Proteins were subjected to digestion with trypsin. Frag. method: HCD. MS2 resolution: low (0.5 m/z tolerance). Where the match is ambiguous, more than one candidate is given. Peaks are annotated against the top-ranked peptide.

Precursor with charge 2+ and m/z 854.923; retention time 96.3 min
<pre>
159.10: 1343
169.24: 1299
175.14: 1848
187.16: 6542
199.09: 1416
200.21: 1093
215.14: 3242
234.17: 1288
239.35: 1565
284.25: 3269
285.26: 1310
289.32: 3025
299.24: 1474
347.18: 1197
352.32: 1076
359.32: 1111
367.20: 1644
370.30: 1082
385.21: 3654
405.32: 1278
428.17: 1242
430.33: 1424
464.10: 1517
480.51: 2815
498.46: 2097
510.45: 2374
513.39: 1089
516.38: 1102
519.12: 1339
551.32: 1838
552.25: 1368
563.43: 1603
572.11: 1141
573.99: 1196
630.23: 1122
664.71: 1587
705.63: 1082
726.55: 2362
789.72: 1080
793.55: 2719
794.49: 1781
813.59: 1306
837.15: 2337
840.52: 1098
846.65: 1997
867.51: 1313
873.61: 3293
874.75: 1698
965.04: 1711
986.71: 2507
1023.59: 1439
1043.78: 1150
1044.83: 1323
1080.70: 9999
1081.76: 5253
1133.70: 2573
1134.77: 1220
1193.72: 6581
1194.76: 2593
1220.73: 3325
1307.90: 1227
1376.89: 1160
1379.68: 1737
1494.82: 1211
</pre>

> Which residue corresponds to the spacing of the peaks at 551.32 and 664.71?
A difference of 113.39 is observed; it matches leucine or isoleucine (L/I), residue mass 113.08.

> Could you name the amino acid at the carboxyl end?
Arginine (R)

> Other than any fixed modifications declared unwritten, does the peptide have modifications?
None to report.

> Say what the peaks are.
{"1080.70": "y9", "1193.72": "y10", "187.16": "a2", "1081.76": "y9 isotope", "385.21": "b4-H2O", "284.25": "b3-H2O", "215.14": "b2", "289.32": "y2", "793.55": "y6", "1194.76": "y10 isotope", "498.46": "b5-H2O", "175.14": "y1", "551.32": "y4", "794.49": "y6 isotope", "664.71": "y5", "1023.59": "y8", "1494.82": "y13", "516.38": "b5"}

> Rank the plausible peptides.
TISTLLGDDEIFDNR (0.99)

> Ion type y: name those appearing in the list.
y1, y2, y4, y5, y6, y8, y9, y10 and y13.

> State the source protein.
RiboL-PSP-HEPN domain-containing protein (DR_0219, Q9RXT7), residues 389 to 403.

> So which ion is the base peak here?
m/z 1080.70, ion y9, the last 9 residues (GDDEIFDNR), charge 1+.